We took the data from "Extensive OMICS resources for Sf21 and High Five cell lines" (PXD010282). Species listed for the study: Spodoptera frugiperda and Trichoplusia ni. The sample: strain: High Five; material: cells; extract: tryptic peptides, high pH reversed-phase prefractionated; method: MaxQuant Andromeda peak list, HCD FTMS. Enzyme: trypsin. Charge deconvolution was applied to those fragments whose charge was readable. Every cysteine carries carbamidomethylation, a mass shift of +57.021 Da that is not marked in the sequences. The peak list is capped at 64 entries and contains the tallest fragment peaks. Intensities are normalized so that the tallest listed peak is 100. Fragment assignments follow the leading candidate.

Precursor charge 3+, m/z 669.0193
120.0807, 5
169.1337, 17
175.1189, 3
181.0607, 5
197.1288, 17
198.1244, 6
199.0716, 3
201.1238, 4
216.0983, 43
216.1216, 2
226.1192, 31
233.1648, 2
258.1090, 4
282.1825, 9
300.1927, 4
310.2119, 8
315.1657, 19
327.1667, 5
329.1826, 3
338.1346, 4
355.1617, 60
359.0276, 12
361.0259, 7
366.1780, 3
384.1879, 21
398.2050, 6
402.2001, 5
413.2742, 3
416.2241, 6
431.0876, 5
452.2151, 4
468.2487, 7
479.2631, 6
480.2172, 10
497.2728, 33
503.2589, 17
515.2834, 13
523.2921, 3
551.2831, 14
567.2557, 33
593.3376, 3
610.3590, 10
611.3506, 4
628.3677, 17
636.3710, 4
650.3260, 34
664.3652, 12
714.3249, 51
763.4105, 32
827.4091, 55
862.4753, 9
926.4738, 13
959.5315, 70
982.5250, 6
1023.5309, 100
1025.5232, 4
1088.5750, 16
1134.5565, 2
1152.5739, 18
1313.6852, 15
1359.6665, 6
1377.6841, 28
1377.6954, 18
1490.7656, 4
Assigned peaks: y1 +R 175.1189, y5 567.2557, y6 +F 714.3249, y7 +L 827.4091, y8 +V 926.4738, y9 +P 1023.5309, y10 +E 1152.5739, y12 +PQ 1377.6841, y13 +I 1490.7656, b2 +SQ 216.0983, b3 +V 315.1657, b4 +S 402.2001, b5 +I 515.2834, b6 +I 628.3677, b9 +PQE 982.5250, y4-CH4SO 416.2241, y6-CH4SO 650.3260, y7-CH4SO 763.4105, y8-CH4SO 862.4753, y9-CH4SO 959.5315, y9-H2O++ 503.2589, y10-CH4SO 1088.5750, y10-H2O 1134.5565, y12-CH4SO 1313.6852, y12-H2O 1359.6665, b2-NH3 199.0716, b4-H2O 384.1879, b5-H2O 497.2728, b6-H2O 610.3590, internal-PV-CO 169.1337, internal-PV 197.1288, internal-PQ-CO 198.1244, internal-SI 201.1238, internal-PQ 226.1192, internal-QE 258.1090, internal-VSI-H2O 282.1825, internal-VSI 300.1927, internal-PVL 310.2119, internal-PQE 355.1617, internal-VSII 413.2742, internal-PQEP 452.2151, internal-IPQE 468.2487, internal-PQEPV 551.2831, internal-PQEPVL 664.3652, imm F 120.0807
Best match: SQVSIIPQEPVLFSGTM(ox)R
Probability correct: 99%
Modified residues: oxidation on M17
Chemical formula: C88H145N23O28S
Theoretical neutral mass: 2004.0350 Da
Error: +0.5 ppm
Matched intensity: 90%
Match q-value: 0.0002
Observed mass: 2004.036 Da
Residues the ladder does not order: S1-Q2, P7-Q8, S14-M17